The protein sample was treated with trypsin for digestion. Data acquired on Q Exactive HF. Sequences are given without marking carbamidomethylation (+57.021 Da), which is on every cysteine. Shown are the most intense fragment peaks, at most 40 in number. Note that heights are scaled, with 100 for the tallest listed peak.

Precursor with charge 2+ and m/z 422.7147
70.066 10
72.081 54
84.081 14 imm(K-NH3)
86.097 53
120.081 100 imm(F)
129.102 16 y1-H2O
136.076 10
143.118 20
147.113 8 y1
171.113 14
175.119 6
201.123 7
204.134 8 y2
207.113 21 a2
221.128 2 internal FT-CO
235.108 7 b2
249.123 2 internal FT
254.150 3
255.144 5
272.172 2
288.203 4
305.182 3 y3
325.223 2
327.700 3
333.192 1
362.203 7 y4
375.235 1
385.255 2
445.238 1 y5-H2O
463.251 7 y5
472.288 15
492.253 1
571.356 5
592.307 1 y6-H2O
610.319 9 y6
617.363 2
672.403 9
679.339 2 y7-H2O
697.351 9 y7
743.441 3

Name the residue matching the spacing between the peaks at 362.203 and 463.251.
The match is threonine (T): gap 101.048, residue mass 101.048.

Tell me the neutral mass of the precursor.
The neutral mass is 843.415 Da, from (m/z − 1.00728) × 2.

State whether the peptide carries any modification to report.
Negative.

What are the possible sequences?
FSFTGTGK
Confidence: 99%
Likely interfering peptide: VATVSLPR, charge 2, m/z 421.76; its peaks: b2 171.113, y1 175.119, y2 272.172, y3 385.255, y4 472.288, y5 571.356, y6 672.403, y7 743.441